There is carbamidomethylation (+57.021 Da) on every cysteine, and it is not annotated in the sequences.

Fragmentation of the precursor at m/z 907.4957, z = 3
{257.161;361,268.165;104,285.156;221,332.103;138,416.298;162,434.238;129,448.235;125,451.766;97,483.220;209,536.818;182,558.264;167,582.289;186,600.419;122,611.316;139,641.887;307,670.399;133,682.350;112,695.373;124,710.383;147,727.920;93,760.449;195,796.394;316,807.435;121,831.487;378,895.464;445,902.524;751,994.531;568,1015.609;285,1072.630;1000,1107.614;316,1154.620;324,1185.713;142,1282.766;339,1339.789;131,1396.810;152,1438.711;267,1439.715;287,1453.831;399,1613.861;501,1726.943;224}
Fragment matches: a4 (257.161), internal GPI (268.165), b4 (285.156), internal CGGG (332.103), y3 (416.298), b10^2 (448.235), y8^2 (451.766), internal PGDNV (483.220), y10^2 (536.818), internal PGDNVV (582.289), y5 (600.419), y12^2 (641.887), y13^2 (670.399), b8 (682.350), y6 (760.449), b9 (796.394), y16^2 (807.435), y7 (831.487), b10 (895.464), y8 (902.524), b11 (994.531), y9 (1015.609), y10 (1072.630), b12 (1107.614), y23^2 (1154.620), y11 (1185.713), y12 (1282.766), y13 (1339.789), y14 (1396.810), b16 (1438.711), b16+i (1439.715), y15 (1453.831), y16 (1613.861), y17 (1726.943)
Putative peptide: GGGIKPGDNVVICGGGPIGIAACAILKR - 99%
Molecular formula: C117H202N36O34S2; Monoisotopic mass: 2719.4626 Da; Matched intensity: 92%; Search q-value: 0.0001; Protein match: L-threonine 3-dehydrogenase Tdh (tdh, L7VMY8); Residues: 210-237; Taxon: Thermoclostridium stercorarium; Measured neutral mass: 2719.465 Da

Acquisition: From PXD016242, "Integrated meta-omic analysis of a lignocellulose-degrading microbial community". Recorded for this sample: organism: SEM1b microbial consortium (Ruminiclostridium thermocellum, Coprothermobacter proteolyticus, Methanothermobacter thermautotrophicus and others); material: cells from culture; medium: spruce cellulose medium; time: 23 h. Proteins were digested with trypsin. The spectra come from Q Exactive, and fragmentation was by HCD.